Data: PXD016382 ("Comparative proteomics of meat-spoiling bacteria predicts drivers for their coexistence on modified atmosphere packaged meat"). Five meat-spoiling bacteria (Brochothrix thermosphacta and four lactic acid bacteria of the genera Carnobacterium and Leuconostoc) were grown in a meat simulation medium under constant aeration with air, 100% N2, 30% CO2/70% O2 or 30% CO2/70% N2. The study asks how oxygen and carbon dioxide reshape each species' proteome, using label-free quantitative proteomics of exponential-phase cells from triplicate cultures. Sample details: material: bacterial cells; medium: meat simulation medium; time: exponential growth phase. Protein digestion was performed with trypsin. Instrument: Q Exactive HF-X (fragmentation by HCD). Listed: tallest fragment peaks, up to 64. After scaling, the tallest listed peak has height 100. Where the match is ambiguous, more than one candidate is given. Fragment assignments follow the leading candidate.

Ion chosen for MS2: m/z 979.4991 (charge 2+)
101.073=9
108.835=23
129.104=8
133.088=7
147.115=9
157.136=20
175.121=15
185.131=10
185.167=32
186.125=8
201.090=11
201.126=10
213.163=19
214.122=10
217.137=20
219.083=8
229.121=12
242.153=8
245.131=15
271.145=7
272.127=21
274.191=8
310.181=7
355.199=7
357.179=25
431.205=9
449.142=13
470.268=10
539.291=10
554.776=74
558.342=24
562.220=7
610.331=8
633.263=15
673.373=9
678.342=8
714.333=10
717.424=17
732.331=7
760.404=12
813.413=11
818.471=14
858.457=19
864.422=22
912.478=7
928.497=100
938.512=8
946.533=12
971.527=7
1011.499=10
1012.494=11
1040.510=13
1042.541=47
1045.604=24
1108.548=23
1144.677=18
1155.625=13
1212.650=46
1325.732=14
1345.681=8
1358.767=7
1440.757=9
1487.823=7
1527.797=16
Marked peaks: 928.497 y9, 1042.541 y10, 1212.650 y12, 558.342 y5, 157.136 a2, 1527.797 y15, 175.121 y1, 633.263 b6, 1325.732 y13, 1155.625 y11, 449.142 internal-N[Deamidated]MSD, 760.404 y7, 1012.494 b10-H2O, 185.131 b2, 1440.757 y14, 673.373 y6, 431.205 b4, 274.191 y2
Top candidate: AIN[Deamidated]MSDLGLNPASDGNIVR
Probability: 0.95
Chemical formula: C81H136N24O30S
Monoisotopic mass: 1956.9575 Da
Error: +13.4 ppm
Intensity explained: 38%
Cleavages seen: 13 of 18
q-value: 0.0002
Order taken from the database: A1-I2, N3-M4, P11-A12, G15-I17